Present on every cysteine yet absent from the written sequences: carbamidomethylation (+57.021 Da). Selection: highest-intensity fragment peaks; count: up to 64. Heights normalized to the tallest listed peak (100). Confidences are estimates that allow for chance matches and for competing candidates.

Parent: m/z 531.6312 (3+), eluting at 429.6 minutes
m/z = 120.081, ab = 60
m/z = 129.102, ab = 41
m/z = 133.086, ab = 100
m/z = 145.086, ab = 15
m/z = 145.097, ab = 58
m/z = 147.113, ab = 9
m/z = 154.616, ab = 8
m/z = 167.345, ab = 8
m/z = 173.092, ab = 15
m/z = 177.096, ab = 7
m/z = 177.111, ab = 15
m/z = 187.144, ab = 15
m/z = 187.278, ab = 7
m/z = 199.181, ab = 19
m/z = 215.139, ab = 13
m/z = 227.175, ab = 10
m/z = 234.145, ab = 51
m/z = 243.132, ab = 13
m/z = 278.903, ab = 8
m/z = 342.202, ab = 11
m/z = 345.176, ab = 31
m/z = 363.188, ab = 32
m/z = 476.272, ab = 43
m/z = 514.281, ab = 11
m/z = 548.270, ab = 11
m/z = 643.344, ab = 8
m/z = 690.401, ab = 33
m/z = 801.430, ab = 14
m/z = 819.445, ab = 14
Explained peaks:
F immonium 120.08
y1-H2O 129.10
a2 145.10
y1 147.11
b2 173.09
TL-CO internal 187.14
LL-CO internal 199.18
TL internal 215.14
LL internal 227.18
y2 234.15
LE internal 243.13
LLD internal 342.20
y3-H2O 345.18
y3 363.19
y4 476.27
b5 514.28
b6-H2O 643.34
y6 690.40
y7-H2O 801.43
y7 819.45
Match: TALLDFLETLIESK (very high)
Modified residues: none
Elemental formula: C73H121N15O24
Bonds covered: 8 of 13
From protein: D-2-hydroxyglutarate dehydrogenase, mitochondrial (TRIADDRAFT_60696, B3S947)
Protein positions: 350-363
Residues the ladder does not order: T1-A2, L3-D5, F6-L7, T9-L10

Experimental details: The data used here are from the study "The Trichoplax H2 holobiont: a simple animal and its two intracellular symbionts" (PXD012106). Organism(s): Trichoplax sp. H2. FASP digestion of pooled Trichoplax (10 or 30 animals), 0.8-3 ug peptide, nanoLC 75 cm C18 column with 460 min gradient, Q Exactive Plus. Conditions of this sample: material: whole animals. The proteins had been digested by trypsin. How were the ions fragmented? By HCD.